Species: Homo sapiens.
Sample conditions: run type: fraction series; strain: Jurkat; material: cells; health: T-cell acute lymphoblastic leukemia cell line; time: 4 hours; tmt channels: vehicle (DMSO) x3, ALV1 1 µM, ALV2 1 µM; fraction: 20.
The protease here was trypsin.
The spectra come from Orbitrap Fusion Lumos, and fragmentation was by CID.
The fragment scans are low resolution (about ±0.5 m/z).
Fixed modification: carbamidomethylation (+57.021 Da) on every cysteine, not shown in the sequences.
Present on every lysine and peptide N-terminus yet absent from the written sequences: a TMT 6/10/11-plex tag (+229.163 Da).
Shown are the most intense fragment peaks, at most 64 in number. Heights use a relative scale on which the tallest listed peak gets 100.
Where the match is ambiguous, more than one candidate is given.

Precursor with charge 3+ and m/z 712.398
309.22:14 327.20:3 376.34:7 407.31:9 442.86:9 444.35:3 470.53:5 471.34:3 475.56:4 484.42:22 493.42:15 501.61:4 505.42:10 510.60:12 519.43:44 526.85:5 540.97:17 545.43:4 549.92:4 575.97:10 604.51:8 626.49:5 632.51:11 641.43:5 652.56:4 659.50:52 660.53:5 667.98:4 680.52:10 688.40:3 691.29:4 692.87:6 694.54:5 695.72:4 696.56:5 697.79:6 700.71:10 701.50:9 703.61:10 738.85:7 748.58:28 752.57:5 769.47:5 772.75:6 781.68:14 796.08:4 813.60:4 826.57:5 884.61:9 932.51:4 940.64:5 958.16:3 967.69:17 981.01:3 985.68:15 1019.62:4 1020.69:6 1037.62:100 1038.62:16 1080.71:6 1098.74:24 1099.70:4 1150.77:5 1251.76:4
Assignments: 1037.62 y10, 659.50 b4, 519.43 y10^2+, 1098.74 b9, 540.97 b9-H2O^2+, 967.69 b8-H2O, 1038.62 y10 isotope, 985.68 b8, 493.42 b8^2+ or y15^3+, 510.60 y10-H2O^2+, 632.51 y6, 575.97 y11^2+, 442.86 b7^2+, 407.31 b6^2+, 884.61 b7, 1080.71 b9-H2O, 660.53 b4 isotope, 626.49 y12^2+, 940.64 y9, 1150.77 y11, 826.57 y8, 641.43 b4-H2O, 769.47 y7, 545.43 y5, 796.08 b14^2+, 813.60 b6, 1099.70 b9 isotope, 1019.62 y10-H2O, 549.92 b9^2+, 1251.76 y12, 444.35 b2
Best match: LTSQPGATLPNGHSGLSLR
Chance of being right: 99%
Could also be: n/a
Calculated monoisotopic mass: 2134.1698 Da
Share of listed intensity explained: 64%
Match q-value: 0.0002
Taxon: Homo sapiens
Neutral mass: 2134.172 Da
Order not shown by the fragments: L1-T2, S3-Q4, P5-G6, G15-R19